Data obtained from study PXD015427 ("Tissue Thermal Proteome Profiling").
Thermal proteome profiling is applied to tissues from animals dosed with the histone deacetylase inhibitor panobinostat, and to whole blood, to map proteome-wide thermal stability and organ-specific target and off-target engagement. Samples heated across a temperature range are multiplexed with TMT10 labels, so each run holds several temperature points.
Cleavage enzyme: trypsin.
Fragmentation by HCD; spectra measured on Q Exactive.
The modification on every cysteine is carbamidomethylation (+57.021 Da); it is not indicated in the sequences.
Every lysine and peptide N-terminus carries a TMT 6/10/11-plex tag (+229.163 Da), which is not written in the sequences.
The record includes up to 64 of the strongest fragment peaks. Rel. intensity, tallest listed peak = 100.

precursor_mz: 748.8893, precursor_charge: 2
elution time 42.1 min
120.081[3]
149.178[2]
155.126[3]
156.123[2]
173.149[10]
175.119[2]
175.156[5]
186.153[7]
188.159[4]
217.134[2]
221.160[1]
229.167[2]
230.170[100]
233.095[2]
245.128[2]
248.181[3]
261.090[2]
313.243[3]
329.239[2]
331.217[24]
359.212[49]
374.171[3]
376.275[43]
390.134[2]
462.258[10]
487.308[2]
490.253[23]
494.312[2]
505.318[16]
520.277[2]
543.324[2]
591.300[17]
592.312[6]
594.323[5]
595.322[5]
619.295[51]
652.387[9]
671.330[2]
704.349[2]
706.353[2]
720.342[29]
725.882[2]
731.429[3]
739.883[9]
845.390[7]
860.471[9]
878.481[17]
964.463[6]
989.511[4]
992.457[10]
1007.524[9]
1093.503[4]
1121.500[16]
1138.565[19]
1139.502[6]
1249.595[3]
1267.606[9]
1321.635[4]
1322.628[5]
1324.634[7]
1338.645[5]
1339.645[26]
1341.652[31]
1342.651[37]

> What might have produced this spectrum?
* EMEEPFEK | almost certain, 99%

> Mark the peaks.
230.170 whole tag; 619.295 b3; 359.212 b1; 376.275 y1; 331.217 a1; 490.253 b2; 1138.565 y7; 878.481 y5; 591.300 a3; 505.318 y2; 1121.500 b7; 462.258 a2; 992.457 b6; 739.883 p-H2O++; 1007.524 y6; 652.387 y3; 860.471 y5-H2O; 845.390 b5; 964.463 a6; 1093.503 a7; 989.511 y6-H2O; 374.171 EPF internal; 120.081 imm(F); 731.429 y4-H2O; 245.128 PF internal; 261.090 ME internal; 217.134 PF-CO internal; 487.308 y2-H2O; 390.134 MEE internal; 233.095 ME-CO internal

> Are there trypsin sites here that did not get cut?
Missed sites: 0.

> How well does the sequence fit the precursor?
With a calculated m/z of 748.8890, the error comes to +0.4 ppm.

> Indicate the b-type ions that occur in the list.
b1, b2, b3, b5, b6 and b7.

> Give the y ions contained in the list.
y1, y2, y3, y5, y6 and y7.